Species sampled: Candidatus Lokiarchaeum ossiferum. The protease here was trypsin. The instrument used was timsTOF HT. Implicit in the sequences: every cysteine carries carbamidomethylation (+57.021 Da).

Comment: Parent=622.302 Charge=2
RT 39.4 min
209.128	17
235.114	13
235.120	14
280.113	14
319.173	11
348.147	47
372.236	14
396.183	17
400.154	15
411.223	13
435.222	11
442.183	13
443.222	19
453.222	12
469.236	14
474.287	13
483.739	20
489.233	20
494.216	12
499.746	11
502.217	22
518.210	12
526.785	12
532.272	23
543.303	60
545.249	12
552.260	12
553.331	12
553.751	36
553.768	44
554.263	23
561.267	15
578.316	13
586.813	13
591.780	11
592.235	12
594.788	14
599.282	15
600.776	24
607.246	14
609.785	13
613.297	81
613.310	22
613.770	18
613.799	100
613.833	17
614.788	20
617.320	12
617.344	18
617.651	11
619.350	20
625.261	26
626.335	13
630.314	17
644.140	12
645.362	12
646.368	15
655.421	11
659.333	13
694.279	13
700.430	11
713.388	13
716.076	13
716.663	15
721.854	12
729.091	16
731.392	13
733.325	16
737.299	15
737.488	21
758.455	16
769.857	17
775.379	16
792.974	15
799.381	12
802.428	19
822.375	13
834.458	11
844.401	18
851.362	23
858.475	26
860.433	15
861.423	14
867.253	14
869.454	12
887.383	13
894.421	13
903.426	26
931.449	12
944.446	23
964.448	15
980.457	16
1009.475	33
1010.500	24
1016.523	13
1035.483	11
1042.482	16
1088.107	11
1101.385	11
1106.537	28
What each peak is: 235.12 -> b(2), 348.15 -> b(3)-18, 494.22 -> b(4), 545.25 -> y(9)-17^2+, 553.77 -> y(9)^2+, 607.25 -> b(5)-18, 613.30 -> precursor-18^2+, 613.80 -> precursor-17^2+, 619.35 -> y(5), 625.26 -> b(5), 851.36 -> b(7)-18, 860.43 -> y(7)-18, 861.42 -> y(7)-17, 964.45 -> b(8)-18, 1009.48 -> y(8), 1106.54 -> y(9)
Match: HPMQMPFIDK 0.90
Modifications: none
Formula: C56H86N14O14S2
Calculated monoisotopic mass: 1242.5889 Da
Matched intensity: 27%
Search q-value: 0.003
Organism: Candidatus Lokiarchaeum
Observed mass: 1242.589 Da
Order not fixed by the main ion series: M3-Q4, P6-K10